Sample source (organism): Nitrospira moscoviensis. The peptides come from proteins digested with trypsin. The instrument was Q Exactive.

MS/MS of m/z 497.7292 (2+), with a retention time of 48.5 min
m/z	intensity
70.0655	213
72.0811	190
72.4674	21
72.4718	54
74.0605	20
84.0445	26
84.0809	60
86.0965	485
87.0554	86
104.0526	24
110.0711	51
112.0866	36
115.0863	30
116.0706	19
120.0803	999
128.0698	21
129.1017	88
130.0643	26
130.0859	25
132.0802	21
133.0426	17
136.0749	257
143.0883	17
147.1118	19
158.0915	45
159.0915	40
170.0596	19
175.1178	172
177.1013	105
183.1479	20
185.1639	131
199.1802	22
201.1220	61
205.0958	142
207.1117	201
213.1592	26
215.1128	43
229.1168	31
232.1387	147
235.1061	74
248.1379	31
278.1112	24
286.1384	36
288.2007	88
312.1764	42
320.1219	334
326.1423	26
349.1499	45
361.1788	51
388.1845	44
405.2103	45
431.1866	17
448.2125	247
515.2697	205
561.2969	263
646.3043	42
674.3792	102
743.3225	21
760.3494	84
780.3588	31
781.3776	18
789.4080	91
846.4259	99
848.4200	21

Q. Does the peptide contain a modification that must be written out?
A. No, nothing to report.

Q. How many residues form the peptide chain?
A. 8 residues long.

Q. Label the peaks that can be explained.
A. {"Imm-Y": 136.0749, "Imm-P": 70.0655, "y4": 515.2697, "a2": 207.1117, "y1": 175.1178, "Imm-N": 87.0554, "y6": 760.3494, "b2": 235.1061, "b3": 349.1499, "y1-NH3": 158.0915, "y5": 646.3043, "Imm-W": 159.0915, "Imm-R-NH3": 112.0866, "Imm-M": 104.0526, "y6-NH3": 743.3225}

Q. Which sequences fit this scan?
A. AYNMPGWR
Match probability: 0.95
Other contenders: none close
Probably co-isolated: FGDLLSEGR (2+, m/z 497.25): b2 205.0958, y2 232.1387, b3 320.1219, y3 361.1788, y4 448.2125, y5 561.2969, y6 674.3792, y7 789.4080, y8 846.4259